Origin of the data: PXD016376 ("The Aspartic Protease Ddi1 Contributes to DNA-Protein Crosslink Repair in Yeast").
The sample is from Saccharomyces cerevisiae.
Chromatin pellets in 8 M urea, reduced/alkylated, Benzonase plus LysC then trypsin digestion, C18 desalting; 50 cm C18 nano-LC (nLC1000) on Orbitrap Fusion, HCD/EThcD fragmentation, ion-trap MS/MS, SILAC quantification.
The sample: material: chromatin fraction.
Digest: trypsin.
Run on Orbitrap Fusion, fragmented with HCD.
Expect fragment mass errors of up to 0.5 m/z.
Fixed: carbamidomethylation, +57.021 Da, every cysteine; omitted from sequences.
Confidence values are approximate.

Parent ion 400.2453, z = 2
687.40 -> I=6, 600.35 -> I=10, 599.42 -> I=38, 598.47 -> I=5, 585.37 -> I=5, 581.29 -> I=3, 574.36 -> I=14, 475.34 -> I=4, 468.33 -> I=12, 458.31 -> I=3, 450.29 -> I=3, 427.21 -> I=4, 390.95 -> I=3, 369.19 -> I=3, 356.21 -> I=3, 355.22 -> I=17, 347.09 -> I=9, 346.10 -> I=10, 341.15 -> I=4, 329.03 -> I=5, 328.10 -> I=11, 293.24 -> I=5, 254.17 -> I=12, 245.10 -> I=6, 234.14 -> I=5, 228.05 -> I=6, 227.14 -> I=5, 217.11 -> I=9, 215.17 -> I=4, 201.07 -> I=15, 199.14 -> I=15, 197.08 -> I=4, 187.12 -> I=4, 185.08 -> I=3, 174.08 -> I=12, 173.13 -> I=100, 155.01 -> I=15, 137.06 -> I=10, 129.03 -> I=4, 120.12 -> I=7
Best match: SLMLTVK(+8)
Certainty: 0.99
Theoretical neutral mass: 798.4765 Da
Precursor mass error: -0.5 ppm
Share of listed intensity explained: 59%
Bond coverage: 5 of 6
Source protein: Oxysterol-binding protein homolog 4 (KES1, P35844)
Residues: 174-180
Protein's organism: Saccharomyces cerevisiae
Fragment annotation: y1 +K(+8) (155.01); y2 +V (254.17); y3 +T (355.22); y4 +L (468.33); y5 +M (599.42); b2 +SL (201.07); y1-H2O (137.06); y4-H2O (450.29); y5-H2O (581.29); b4-H2O (427.21); a2 (173.13); y3 13C (356.21); y5 13C (600.35)